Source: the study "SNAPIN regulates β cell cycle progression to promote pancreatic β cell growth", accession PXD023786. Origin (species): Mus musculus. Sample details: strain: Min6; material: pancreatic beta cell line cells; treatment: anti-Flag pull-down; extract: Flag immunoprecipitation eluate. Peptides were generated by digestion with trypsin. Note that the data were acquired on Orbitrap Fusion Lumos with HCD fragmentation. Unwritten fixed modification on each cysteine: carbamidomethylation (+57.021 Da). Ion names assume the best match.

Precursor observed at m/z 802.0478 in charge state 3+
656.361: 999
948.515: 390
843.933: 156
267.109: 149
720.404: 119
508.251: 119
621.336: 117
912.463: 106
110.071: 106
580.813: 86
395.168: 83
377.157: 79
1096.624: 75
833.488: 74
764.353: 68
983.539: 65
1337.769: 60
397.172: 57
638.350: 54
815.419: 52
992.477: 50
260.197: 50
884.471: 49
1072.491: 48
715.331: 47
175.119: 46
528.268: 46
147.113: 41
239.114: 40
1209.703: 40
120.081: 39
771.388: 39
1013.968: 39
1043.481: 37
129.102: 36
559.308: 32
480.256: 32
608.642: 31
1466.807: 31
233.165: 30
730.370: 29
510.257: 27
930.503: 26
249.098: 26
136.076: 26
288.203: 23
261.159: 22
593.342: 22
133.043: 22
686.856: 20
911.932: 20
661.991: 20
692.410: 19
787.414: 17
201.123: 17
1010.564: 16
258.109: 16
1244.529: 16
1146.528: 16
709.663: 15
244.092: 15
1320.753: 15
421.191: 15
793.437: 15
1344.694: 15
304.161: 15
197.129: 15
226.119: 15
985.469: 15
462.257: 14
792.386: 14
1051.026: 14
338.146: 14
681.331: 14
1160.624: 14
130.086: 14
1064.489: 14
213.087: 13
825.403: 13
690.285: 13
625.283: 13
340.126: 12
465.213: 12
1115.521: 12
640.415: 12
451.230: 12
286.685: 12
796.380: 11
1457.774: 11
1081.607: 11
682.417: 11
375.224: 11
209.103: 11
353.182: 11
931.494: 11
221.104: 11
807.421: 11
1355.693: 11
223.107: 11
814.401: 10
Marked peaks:
* 175.12 = y1+ +R
* 286.69 = y4++ +QIR
* 1160.62 = y9+
* 580.81 = y9++
* 686.86 = y11++ +PD
* 730.37 = y12++ +S
* 815.42 = y14++ +GL
* 843.93 = y15++ +G
* 912.46 = y16++ +H
* 992.48 = y17++ +C
* 661.99 = y17+++
* 1072.49 = y18++ +C
* 715.33 = y18+++
* 764.35 = y19+++ +F
* 261.16 = b2+ +IF
* 421.19 = b3+ +C
* 1244.53 = b11+
* 1115.52 = b19++
* 233.17 = a2+
* 796.38 = parent-NH3+++
* 110.07 = Imm-H
* 120.08 = Imm-F
* 133.04 = Imm-C(cam)
Proposed sequence: IFCCHGGLSPDLQSMEQIRR
Confidence in the match: firm
Modifications: only the fixed ones | Formula: C100H162N32O31S3 | Mass error: -1.3 ppm | Share of listed intensity explained: 22%
Probably mixed in: HEQILVLDPPSDLK (2+), giving y1+ 147.11, y2+ 260.20, b2+ 267.11, y3+ 375.22, b3+ 395.17, y4+ 462.26, b4+ 508.25, y5+ 559.31, b5+ 621.34, y6+ 656.36, b6+ 720.40, y7+ 771.39, b7+ 833.49, y8+ 884.47, b8+ 948.52, y9+ 983.54, y10+ 1096.62, y11+ 1209.70, y12+ 1337.77, y13+ 1466.81